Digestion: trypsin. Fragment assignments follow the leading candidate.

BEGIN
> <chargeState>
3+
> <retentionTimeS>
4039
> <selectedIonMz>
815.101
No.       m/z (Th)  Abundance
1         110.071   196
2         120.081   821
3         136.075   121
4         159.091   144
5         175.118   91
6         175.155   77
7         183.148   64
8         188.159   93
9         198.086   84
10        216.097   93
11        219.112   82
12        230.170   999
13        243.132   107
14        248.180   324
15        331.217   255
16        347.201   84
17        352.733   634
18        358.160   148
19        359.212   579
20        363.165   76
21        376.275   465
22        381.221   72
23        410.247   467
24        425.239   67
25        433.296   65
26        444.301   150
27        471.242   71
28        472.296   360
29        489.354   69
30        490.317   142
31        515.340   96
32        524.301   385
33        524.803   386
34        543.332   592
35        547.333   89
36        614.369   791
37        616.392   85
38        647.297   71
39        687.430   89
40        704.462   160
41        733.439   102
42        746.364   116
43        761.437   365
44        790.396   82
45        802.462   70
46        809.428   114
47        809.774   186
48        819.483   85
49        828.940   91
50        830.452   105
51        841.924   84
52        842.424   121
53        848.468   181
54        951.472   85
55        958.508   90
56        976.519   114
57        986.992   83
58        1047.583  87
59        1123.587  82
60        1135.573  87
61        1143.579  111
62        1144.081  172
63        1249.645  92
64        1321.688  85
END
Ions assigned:
376.275: y1 +K[+229.1629]
704.462: y4 +ATR
352.733: y4 2+
819.483: y5 +D
410.247: y5 2+
1047.583: y7 +LD
524.301: y7 2+
1249.645: y9 +SD
841.924: y13 2+
359.212: b1 +[+229.1629]-E
472.296: b2 +L
543.332: b3 +A
614.369: b4 +A
761.437: b5 +F
848.468: b6 +S
976.519: b7 +Q
1123.587: b8 +F
616.392: y3-NH3
687.430: y4-NH3
802.462: y5-NH3
830.452: b6-H2O
958.508: b7-H2O
331.217: a1
444.301: a2
515.340: a3
733.439: a5
809.428: parent-NH3 3+
198.086: SQ-H2O internal
216.097: SQ internal
219.112: AF internal
363.165: FSQ internal
120.081: imm F
230.170: cleaved tag
524.803: y7 2+ iso1
842.424: y13 2+ iso1
Rank 1: [+229.1629]-ELAAFSQFASDLDDATRK[+229.1629]
Certainty: 0.99
Theoretical neutral mass: 2442.2796 Da | Matched intensity: 75% | Backbone bonds with an ion: 13 of 17 | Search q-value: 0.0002 | Residues the ladder does not order: S10-D11, L12-D13, A15-R17